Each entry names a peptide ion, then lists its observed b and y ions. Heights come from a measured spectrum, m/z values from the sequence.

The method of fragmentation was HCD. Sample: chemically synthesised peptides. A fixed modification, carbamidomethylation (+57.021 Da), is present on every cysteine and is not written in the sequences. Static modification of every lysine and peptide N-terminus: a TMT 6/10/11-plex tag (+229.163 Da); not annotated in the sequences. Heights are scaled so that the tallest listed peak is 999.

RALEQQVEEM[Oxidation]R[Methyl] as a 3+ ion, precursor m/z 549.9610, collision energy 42
(189.1346 | 430) y1+
(193.6393 | 140) b1++
(229.1579 | 100) b2++
(285.6999 | 70) b3++
(336.1700 | 80) y2+
(350.2212 | 480) b4++
(386.2713 | 50) b1+
(414.2505 | 390) b5++
(457.3084 | 20) b2+
(465.2126 | 40) y3+
(478.2798 | 999) b6++
(527.8140 | 380) b7++
(570.3925 | 40) b3+
(592.3353 | 629) b8++
(594.2552 | 70) y4+
(656.8566 | 330) b9++
(693.3236 | 40) y5+
(699.4351 | 180) b4+
(730.3743 | 10) b10++
(821.3822 | 20) y6+
(827.4937 | 120) b5+
(955.5522 | 110) b6+
(1054.6206 | 20) b7+
(1183.6632 | 20) b8+

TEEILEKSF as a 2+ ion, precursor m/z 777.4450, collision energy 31
(331.2179 | 170) b1+
(460.2605 | 370) b2+
(589.3031 | 639) b3+
(610.3762 | 609) y3+
(651.3895 | 909) b7++
(694.9055 | 999) b8++
(702.3871 | 460) b4+
(739.4188 | 460) y4+
(815.4712 | 380) b5+
(852.5028 | 689) y5+
(944.5138 | 789) b6+
(965.5869 | 450) y6+
(1094.6295 | 460) y7+
(1223.6721 | 529) y8+

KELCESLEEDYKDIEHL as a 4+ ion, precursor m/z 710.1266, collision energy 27
(132.1019 | 21) y1+
(269.1608 | 541) y2+
(294.2177 | 21) b1++
(358.7390 | 62) b2++
(398.2034 | 156) y3+
(415.2810 | 62) b3++
(495.2964 | 21) b4++
(511.2875 | 135) y4+
(559.8176 | 52) b5++
(573.8215 | 250) y7++
(603.3337 | 94) b6++
(626.3144 | 42) y5+
(631.3349 | 52) y8++
(659.8757 | 135) b7++
(724.3970 | 177) b8++
(738.0640 | 187) b12+++
(760.3775 | 21) y10++
(776.4063 | 552) b13+++
(788.9183 | 62) b9++
(814.1010 | 291) b14+++
(846.4318 | 343) b10++
(857.1152 | 999) b15+++
(860.4355 | 42) y12++
(1061.5143 | 21) y15++

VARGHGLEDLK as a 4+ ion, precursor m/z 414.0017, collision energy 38
(245.1835 | 10) y2++
(250.8239 | 160) b5+++
(269.8311 | 30) b6+++
(278.6920 | 20) b3++
(307.2028 | 20) b4++
(329.2386 | 20) b1+
(350.5400 | 20) b8+++
(367.2183 | 90) y4++
(375.7322 | 170) b5++
(376.2757 | 999) y1+
(388.8823 | 20) b9+++
(400.2757 | 20) b2+
(404.2430 | 649) b6++
(452.2711 | 20) y6++
(460.7850 | 190) b7++
(489.3598 | 190) y2+
(525.3063 | 140) b8++
(556.3768 | 20) b3+
(582.8198 | 340) b9++
(604.3867 | 100) y3+
(613.3983 | 10) b4+
(733.4293 | 20) y4+

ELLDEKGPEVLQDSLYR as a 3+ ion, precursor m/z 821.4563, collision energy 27
(175.1190 | 285) y1+
(359.2128 | 285) b1+
(538.2984 | 999) y4+
(593.8578 | 285) b6++
(622.3685 | 285) b7++
(700.4079 | 714) b4+
(735.4162 | 428) b9++
(784.9504 | 285) b10++
(817.4592 | 428) y12++
(841.4925 | 143) b11++
(881.9805 | 999) y13++
(963.0352 | 714) b13++

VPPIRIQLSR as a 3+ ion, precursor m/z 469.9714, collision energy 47
(175.1190 | 280) y1+
(262.1510 | 50) y2+
(329.2386 | 999) b1+
(375.2350 | 50) y3+
(386.7430 | 10) y6++
(396.7683 | 70) b5++
(426.2914 | 50) b2+
(491.8115 | 40) y8++
(503.2936 | 70) y4+
(517.3396 | 40) b7++
(540.3378 | 130) y9++
(616.3777 | 100) y5+
(636.4282 | 10) b4+

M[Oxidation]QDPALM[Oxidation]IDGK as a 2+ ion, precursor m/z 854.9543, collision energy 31
(376.2757 | 60) y1+
(377.2056 | 110) b1+
(433.2972 | 999) y2+
(505.2642 | 40) b2+
(545.3124 | 20) y8++
(548.3242 | 130) y3+
(620.2911 | 789) b3+
(661.4082 | 80) y4+
(788.3810 | 70) b5+
(808.4436 | 70) y5+
(901.4651 | 70) b6+
(921.5276 | 40) y6+
(1048.5005 | 20) b7+
(1089.6176 | 599) y8+
(1161.5846 | 20) b8+
(1204.6445 | 40) y9+
(1276.6115 | 170) b9+
(1332.7031 | 40) y10+

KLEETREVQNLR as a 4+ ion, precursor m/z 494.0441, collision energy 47
(175.1190 | 999) y1+
(288.2030 | 190) y2+
(294.2177 | 220) b1++
(350.7597 | 180) b2++
(402.2459 | 170) y3+
(405.9202 | 90) b6+++
(415.2810 | 480) b3++
(448.9344 | 70) b7+++
(457.7620 | 20) y7++
(479.8023 | 290) b4++
(481.9572 | 40) b8+++
(508.2858 | 190) y8++
(524.6434 | 30) b9+++
(530.3045 | 310) y4+
(562.6577 | 40) b10+++
(572.8071 | 40) y9++
(587.4281 | 20) b1+
(608.3767 | 10) b6++
(629.3729 | 210) y5+
(637.3284 | 20) y10++
(672.8980 | 10) b7++
(758.4155 | 170) y6+
(786.4615 | 10) b9++
(1015.5643 | 10) y8+
(1059.6450 | 10) b5+

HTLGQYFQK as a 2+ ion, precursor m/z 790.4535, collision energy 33
(367.2291 | 999) b1+
(376.2757 | 609) y1+
(465.2558 | 50) b6++
(468.2768 | 569) b2+
(504.3343 | 370) y2+
(581.3608 | 450) b3+
(638.3823 | 210) b4+
(651.4027 | 410) y3+
(766.4409 | 390) b5+
(814.4661 | 340) y4+
(929.5042 | 230) b6+
(942.5247 | 160) y5+
(999.5461 | 709) y6+
(1076.5726 | 190) b7+
(1112.6301 | 440) y7+
(1213.6779 | 809) y8+

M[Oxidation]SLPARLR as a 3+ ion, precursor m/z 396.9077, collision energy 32
(175.1190 | 698) y1+
(288.2030 | 170) y2+
(306.7007 | 509) y5++
(363.2427 | 999) y6++
(377.2056 | 170) b1+
(406.7587 | 792) y7++
(451.2600 | 57) b6++
(464.2376 | 528) b2+
(515.3412 | 132) y4+
(577.3217 | 94) b3+
(612.3940 | 584) y5+
(812.5101 | 94) y7+

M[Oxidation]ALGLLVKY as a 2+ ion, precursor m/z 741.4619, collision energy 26
(377.2056 | 220) b1+
(448.2427 | 170) b2+
(539.3391 | 420) y2+
(561.3268 | 300) b3+
(638.4075 | 270) y3+
(650.9250 | 999) b8++
(731.4323 | 310) b5+
(751.4915 | 140) y4+
(844.5164 | 190) b6+
(864.5756 | 150) y5+
(921.5970 | 589) y6+
(943.5848 | 200) b7+
(1034.6812 | 220) y7+
(1105.7183 | 390) y8+

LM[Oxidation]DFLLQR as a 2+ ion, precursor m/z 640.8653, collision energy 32
(175.1190 | 519) y1+
(303.1775 | 60) y2+
(343.2543 | 250) b1+
(416.2616 | 50) y3+
(490.2897 | 30) b2+
(529.3456 | 40) y4+
(605.3166 | 470) b3+
(676.4141 | 999) y5+
(752.3850 | 160) b4+
(791.4410 | 110) y6+
(865.4691 | 310) b5+
(938.4764 | 100) y7+
(978.5532 | 230) b6+
(1106.6117 | 130) b7+

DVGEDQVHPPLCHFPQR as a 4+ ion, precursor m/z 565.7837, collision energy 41
(175.1190 | 370) y1+
(200.6188 | 50) y3++
(303.1775 | 80) y2+
(342.6824 | 70) y5++
(345.1971 | 230) b1+
(400.2303 | 999) y3+
(422.6978 | 70) y6++
(444.2656 | 200) b2+
(479.2398 | 40) y7++
(501.2870 | 210) b3+
(527.7662 | 180) y8++
(547.2987 | 400) y4+
(555.2749 | 210) b8++
(576.2925 | 270) y9++
(603.8013 | 90) b9++
(606.2898 | 20) y15+++
(630.3297 | 260) b4+
(644.8220 | 10) y10++
(684.3576 | 170) y5+
(708.8697 | 90) b11++
(745.3566 | 470) b5+
(788.8850 | 40) b12++
(844.3882 | 110) y6+
(873.4152 | 410) b6+
(957.4724 | 50) y7+
(958.4652 | 30) y16++
(972.4836 | 250) b7+
(1054.5251 | 120) y8+
(1109.5425 | 120) b8+
(1151.5779 | 50) y9+

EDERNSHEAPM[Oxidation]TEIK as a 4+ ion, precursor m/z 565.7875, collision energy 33
(245.1835 | 20) y2++
(376.2757 | 460) y1+
(409.5248 | 90) b8+++
(433.2039 | 230) b9+++
(465.5548 | 120) b10+++
(474.2397 | 320) b2+
(482.2728 | 260) y6++
(489.3598 | 549) y2+
(514.5666 | 270) b11+++
(517.7913 | 10) y7++
(548.2491 | 70) b12+++
(549.2623 | 120) b7++
(591.2634 | 70) b13+++
(596.3033 | 80) y13+++
(613.7836 | 350) b8++
(618.4024 | 180) y3+
(649.3021 | 999) b9++
(697.8286 | 20) b10++
(719.4501 | 240) y4+
(771.3463 | 100) b11++
(821.8701 | 20) b12++
(866.4855 | 20) y5+
(886.3914 | 50) b13++